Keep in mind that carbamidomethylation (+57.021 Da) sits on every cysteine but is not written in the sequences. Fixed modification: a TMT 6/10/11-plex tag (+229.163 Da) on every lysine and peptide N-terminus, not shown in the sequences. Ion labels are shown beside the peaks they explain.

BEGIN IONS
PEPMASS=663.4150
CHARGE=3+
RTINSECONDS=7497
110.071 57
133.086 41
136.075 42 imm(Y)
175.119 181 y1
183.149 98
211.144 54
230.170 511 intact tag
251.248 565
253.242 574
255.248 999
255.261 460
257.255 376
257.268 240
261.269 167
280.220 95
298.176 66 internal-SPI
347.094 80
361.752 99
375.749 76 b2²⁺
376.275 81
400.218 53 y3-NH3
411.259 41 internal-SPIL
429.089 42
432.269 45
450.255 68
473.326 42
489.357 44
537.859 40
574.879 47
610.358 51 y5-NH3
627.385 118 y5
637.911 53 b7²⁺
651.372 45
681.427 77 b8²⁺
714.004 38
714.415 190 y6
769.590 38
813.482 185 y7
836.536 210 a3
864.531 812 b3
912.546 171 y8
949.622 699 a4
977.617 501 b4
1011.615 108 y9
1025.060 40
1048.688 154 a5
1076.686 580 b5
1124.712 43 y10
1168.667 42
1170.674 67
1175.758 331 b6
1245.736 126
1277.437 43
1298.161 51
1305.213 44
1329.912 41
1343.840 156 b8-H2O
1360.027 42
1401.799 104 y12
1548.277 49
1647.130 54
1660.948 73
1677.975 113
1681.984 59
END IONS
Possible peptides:
1. KYNLVVVSPILER (99%)
Error: -0.2 ppm; Cleavages seen: 9 of 12; From protein: Beta-ureidopropionase (A0A3Q2FY25); Protein positions: 157-169; Observed mass: 1987.223 Da

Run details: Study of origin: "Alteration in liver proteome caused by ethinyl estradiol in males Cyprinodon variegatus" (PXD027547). Origin (species): Cyprinodon variegatus. Recorded for this sample: run type: fraction series; material: liver; sex: male; TMT mix: 5 ethinyl estradiol 100 ng/L pools and 5 solvent control (DMSO) pools; time: 7 days exposure. Enzyme used for proteolysis: trypsin. Measurements were performed with LTQ Orbitrap Elite as the instrument.